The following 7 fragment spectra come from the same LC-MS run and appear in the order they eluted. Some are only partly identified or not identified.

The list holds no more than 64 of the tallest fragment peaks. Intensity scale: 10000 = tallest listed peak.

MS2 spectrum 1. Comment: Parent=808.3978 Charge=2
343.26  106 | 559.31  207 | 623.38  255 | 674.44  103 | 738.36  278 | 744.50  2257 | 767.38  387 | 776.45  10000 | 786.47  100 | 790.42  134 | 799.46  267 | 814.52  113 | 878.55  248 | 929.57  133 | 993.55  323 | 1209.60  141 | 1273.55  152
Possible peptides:
1. (+229.16)-ITATM(+15.99)DDM(+15.99)LSTR | 90%
Assignments:
993.55 → b7
738.36 → y6
799.46 → parent-H2O^2
623.38 → y5
878.55 → b6
1273.55 → y11
343.26 → b1

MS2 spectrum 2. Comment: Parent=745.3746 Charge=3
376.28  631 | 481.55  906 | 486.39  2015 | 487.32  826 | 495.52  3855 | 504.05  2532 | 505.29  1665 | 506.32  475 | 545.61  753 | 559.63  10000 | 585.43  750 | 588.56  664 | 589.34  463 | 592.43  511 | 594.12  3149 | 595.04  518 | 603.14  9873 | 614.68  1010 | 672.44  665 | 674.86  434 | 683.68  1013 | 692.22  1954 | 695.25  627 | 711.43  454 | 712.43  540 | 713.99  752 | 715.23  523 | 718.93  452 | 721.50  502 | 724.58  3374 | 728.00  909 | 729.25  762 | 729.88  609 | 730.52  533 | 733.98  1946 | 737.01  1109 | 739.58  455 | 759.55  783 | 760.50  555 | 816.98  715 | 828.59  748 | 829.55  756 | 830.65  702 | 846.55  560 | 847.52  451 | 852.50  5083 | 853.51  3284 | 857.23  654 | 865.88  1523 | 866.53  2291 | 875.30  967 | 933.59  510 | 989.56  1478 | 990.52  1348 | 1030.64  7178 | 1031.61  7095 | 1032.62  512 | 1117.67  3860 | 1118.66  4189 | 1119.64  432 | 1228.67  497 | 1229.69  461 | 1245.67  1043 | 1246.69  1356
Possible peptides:
1. (+229.16)-C(+57.02)DSFLHQSPSSSSVPTLR | 99%
Assignments:
559.63 → y11^2 or b7^2
603.14 → b8^2
1030.64 → y10 or b17^2
852.50 → b5
1117.67 → y11
495.52 → b6^2
853.51 → b5 isotope
486.39 → y4
692.22 → y13^2
865.88 → y16^2 or b14-H2O^2
989.56 → b6
1245.67 → y12
875.30 → b14^2
759.55 → y7
829.55 → y8-NH3
585.43 → y5
828.59 → y8-H2O
672.44 → y6
846.55 → y8
592.43 → b3
933.59 → y9
1228.67 → y12-NH3
1229.69 → y12-NH3 isotope
711.43 → a4

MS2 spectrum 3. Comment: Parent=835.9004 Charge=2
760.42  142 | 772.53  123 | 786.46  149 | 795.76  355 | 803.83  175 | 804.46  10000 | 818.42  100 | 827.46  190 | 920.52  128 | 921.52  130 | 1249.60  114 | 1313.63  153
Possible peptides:
1. (+229.16)-EGPMFEAM(+15.99)IMNR | 30%
2. (+229.16)-EGPMFEAMIM(+15.99)NR | 25%
Assignments under the best match: no ion series assigned

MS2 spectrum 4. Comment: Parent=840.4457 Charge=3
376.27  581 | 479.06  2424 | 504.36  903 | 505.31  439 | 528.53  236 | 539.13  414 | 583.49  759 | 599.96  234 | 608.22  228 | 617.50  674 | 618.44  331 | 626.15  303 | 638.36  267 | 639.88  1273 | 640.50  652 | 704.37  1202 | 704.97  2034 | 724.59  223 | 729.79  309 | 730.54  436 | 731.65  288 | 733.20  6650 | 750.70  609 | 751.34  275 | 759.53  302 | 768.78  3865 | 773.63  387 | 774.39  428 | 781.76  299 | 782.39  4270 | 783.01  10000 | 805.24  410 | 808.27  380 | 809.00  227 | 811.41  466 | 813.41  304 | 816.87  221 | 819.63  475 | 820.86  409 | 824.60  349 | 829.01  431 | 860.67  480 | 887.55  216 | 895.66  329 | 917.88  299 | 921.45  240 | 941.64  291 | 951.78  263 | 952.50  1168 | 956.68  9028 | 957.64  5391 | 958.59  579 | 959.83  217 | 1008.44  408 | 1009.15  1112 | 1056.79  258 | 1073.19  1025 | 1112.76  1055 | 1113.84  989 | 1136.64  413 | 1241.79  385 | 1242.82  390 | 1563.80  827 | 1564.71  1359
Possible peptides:
1. (+229.16)-DYHNTSM(+15.99)ALEGVPELLQK(+229.16) | 99%
Assignments:
956.68 → y6
733.20 → b11^2
957.64 → y6 isotope
782.39 → b12^2
479.06 → y6^2
639.88 → b9^2
704.37 → b10^2
1112.76 → y8
504.36 → y2
1563.80 → b12
583.49 → b8^2
617.50 → y3
376.27 → y1
730.54 → y4
1241.79 → y9
618.44 → y3 isotope
895.66 → b14^2
759.53 → b4
528.53 → y7^2

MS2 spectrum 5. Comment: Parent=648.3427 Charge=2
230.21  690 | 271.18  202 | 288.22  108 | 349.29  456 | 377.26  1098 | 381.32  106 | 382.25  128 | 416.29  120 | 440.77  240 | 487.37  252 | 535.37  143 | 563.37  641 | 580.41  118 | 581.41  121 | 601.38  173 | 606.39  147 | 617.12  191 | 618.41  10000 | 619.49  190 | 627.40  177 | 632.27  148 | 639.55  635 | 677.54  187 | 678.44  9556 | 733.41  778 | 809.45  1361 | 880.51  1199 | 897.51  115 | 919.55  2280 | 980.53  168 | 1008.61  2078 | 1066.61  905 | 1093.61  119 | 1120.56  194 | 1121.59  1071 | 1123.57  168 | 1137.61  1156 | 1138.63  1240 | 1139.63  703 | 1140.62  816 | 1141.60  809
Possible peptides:
1. (+229.16)-FWDMAQLR | 99%
Assignments:
618.41 → y5
678.44 → b3
919.55 → y7
1008.61 → b6
809.45 → b4
880.51 → b5
377.26 → b1
1121.59 → b7
733.41 → y6
563.37 → b2
639.55 → parent-H2O^2
349.29 → a1
487.37 → y4
271.18 → y2-NH3
619.49 → y5 isotope
416.29 → y3

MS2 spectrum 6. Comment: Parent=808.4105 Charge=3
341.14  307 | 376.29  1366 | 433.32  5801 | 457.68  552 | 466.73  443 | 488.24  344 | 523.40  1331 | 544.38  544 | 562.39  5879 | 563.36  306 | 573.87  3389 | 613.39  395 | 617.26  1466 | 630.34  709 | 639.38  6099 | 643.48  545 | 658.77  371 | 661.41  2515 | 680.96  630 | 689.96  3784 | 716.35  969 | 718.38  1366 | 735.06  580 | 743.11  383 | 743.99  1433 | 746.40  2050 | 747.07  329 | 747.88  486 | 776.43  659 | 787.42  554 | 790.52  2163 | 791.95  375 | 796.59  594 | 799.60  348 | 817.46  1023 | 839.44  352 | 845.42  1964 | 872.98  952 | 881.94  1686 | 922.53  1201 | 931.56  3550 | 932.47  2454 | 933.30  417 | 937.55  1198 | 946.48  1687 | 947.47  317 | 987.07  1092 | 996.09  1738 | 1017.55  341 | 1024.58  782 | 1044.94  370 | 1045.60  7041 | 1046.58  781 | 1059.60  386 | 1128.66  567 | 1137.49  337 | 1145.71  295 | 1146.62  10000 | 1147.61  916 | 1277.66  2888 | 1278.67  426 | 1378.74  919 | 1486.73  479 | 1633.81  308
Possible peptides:
1. (+229.16)-NEDGTWLTPNEFEVEGK(+229.16) | 99%
Assignments:
1146.62 → b8
1045.60 → b7
639.38 → y9^2
562.39 → y3
433.32 → y2
689.96 → y10^2
931.56 → b14^2
573.87 → b8^2
1277.66 → y9
661.41 → y4
790.52 → y5
746.40 → b5 or y11^2
996.09 → b15^2
881.94 → b13^2
617.26 → a4
743.99 → b11^2
376.29 → y1
718.38 → a5
523.40 → b7^2
922.53 → b14-H2O^2
937.55 → y6
987.07 → b15-H2O^2
817.46 → b12^2
872.98 → b13-H2O^2
1378.74 → y10
1147.61 → b8 isotope
1024.58 → b16^2
1046.58 → b7 isotope
630.34 → y9-H2O^2
680.96 → y10-H2O^2
735.06 → b11-H2O^2
1128.66 → b8-H2O
643.48 → y4-H2O
544.38 → y3-H2O
1486.73 → b11
1278.67 → y9 isotope
613.39 → b9-H2O^2
839.44 → y12^2
1017.55 → a7
1633.81 → b12
563.36 → y3 isotope

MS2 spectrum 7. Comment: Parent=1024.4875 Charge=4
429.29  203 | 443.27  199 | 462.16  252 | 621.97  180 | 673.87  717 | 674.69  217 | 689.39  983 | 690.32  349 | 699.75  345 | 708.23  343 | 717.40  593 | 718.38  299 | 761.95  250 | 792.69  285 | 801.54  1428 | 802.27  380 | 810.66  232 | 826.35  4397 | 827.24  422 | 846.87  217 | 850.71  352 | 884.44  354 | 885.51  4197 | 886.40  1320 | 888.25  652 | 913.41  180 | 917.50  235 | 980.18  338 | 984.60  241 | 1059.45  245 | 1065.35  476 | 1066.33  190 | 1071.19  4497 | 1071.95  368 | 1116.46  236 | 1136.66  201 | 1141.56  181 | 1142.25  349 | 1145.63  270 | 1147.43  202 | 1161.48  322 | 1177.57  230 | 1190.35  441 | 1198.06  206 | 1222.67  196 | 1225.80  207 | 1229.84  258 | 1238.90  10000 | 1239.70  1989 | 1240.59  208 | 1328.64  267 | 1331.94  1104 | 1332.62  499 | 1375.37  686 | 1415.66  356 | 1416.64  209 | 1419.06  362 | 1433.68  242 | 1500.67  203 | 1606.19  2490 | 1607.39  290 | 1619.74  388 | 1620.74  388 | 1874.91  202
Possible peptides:
1. (+229.16)-EESNPVPYNSSWPPFQDLPLSSSM(+15.99)TPASSSSRPDR | 90%
Assignments:
1238.90 → y23^2
1071.19 → y29^3
826.35 → y23^3
885.51 → b6
1606.19 → y29^2
801.54 → b12-H2O^2
886.40 → b6 isotope
1331.94 → y24^2
689.39 → b4
1375.37 → y25^2
717.40 → y6
1190.35 → y22^2
1620.74 → b12 isotope
1619.74 → b12
1415.66 → b11-H2O
690.32 → b4 isotope
718.38 → y6 isotope
1145.63 → b8
1328.64 → b10-H2O
1433.68 → b11
1874.91 → y18-NH3

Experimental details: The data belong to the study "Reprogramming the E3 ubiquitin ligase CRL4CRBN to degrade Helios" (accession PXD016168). Derived from Homo sapiens. The sample: run type: fraction series; strain: Jurkat; material: cells; health: T-cell acute lymphoblastic leukemia cell line; time: 4 hours; tmt channels: vehicle (DMSO) x3, ALV1 1 µM, ALV2 1 µM; fraction: 24. Proteins were digested with trypsin. Fragmentation by CID; spectra measured on Orbitrap Fusion Lumos. MS2 resolution: low (0.5 m/z tolerance).